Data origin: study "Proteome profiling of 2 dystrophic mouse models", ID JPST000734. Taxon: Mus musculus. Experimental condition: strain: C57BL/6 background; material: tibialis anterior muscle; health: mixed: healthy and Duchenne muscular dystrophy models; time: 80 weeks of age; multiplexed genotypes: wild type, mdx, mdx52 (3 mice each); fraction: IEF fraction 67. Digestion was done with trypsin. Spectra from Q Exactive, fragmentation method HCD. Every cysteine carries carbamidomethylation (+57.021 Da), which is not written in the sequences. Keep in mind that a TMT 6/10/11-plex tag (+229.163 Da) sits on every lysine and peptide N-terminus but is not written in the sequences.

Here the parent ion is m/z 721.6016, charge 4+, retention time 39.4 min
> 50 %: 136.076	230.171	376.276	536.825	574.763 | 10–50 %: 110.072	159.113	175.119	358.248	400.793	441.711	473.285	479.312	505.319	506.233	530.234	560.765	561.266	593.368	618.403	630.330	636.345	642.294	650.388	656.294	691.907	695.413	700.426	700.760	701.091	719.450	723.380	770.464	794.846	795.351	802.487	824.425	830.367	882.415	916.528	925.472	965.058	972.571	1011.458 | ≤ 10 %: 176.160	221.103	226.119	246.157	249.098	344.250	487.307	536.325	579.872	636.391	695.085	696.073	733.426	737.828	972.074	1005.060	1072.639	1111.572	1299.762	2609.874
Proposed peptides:
* AEAEHDEHYYNAISVTTSYNLAR (confident, 99%)
Modifications: only the fixed ones
Elemental formula: C123[13C]4H188N33[15N]O43
Theoretical neutral mass: 2882.3674 Da
Precursor mass error: +3.4 ppm
Share of listed intensity explained: 44%
Bond coverage: 16 of 22
Protein: RNA polymerase-associated protein CTR9 homolog (Ctr9, Q62018)
Protein positions: 483-505
Organism: Mus musculus
Measured neutral mass: 2882.377 Da
Order taken from the database: A1-E4, H5-D6, S14-V15, N20-L21
Fragment matches: 230.171 -> cleaved tag | 574.763 -> b8++ | 136.076 -> Y immonium | 110.072 -> H immonium | 795.351 -> b11++ iso1 | 656.294 -> b9++ | 723.380 -> y6 | 530.234 -> b11+++ | 830.367 -> b12++ | 175.119 -> y1 | 882.415 -> b6 | 794.846 -> b11++ | 1011.458 -> b7 | 506.233 -> b7++ | 824.425 -> y7 | 925.472 -> y8 | 630.330 -> b4 | 441.711 -> b6++ | 636.345 -> y5 | 473.285 -> y4 | 246.157 -> y2 | 1111.572 -> y10 | 737.828 -> b10++